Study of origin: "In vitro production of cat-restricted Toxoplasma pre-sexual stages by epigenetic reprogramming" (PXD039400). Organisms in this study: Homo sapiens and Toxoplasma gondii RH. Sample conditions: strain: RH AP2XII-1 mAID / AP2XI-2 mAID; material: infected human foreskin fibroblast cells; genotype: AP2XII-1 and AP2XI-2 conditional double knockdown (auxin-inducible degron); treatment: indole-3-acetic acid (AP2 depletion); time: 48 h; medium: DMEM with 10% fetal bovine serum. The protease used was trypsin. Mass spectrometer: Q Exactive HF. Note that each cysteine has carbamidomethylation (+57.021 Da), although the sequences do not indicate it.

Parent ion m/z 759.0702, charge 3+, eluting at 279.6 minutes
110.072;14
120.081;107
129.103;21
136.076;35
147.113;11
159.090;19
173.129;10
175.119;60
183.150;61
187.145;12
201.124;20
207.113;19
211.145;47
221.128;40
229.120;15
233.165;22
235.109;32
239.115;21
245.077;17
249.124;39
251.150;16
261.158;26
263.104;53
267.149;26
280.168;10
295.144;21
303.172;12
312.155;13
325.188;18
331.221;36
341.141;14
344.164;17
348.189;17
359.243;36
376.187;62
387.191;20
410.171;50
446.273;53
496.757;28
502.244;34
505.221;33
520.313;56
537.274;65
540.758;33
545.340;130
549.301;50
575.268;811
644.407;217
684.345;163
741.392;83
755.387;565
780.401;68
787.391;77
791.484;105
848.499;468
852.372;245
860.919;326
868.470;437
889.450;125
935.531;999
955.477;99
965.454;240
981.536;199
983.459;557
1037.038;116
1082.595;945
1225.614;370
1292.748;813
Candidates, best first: {"THPVM[+15.9949]NSSLPLFSGFVVSAIR": "confident"}
Mods: oxidation on M5 | Elemental formula: C103H163N27O29S | Monoisotopic mass: 2274.1831 Da | Mass error: +2.5 ppm | Matched intensity: 55% | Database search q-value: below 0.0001 | Protein: tRNA (adenine(58)-N(1))-methyltransferase non-catalytic subunit TRM6 (BN1205_088530, B9QPL3) | Location: 562-582 | Observed mass: 2274.189 Da
Labelled peaks:
m/z 935.531: y9
m/z 1082.595: y10
m/z 1292.748: y12
m/z 983.459: b9
m/z 848.499: y8
m/z 852.372: b8-H2O
m/z 965.454: b9-H2O
m/z 644.407: y6
m/z 545.340: y5
m/z 120.081: Imm-F
m/z 791.484: y7
m/z 183.150: int(LP-CO)
m/z 175.119: y1
m/z 446.273: y4
m/z 211.145: int(LP)
m/z 359.243: y3
m/z 540.758: b10^2+
m/z 235.109: int(FS)
m/z 261.158: int(LF)
m/z 233.165: int(LF-CO)
m/z 239.115: b2
m/z 201.124: int(SL)
m/z 207.113: int(FS-CO)
m/z 344.164: int(PVM[+15.9949])
m/z 348.189: int(LFS)
m/z 110.072: Imm-H
m/z 173.129: int(SL-CO)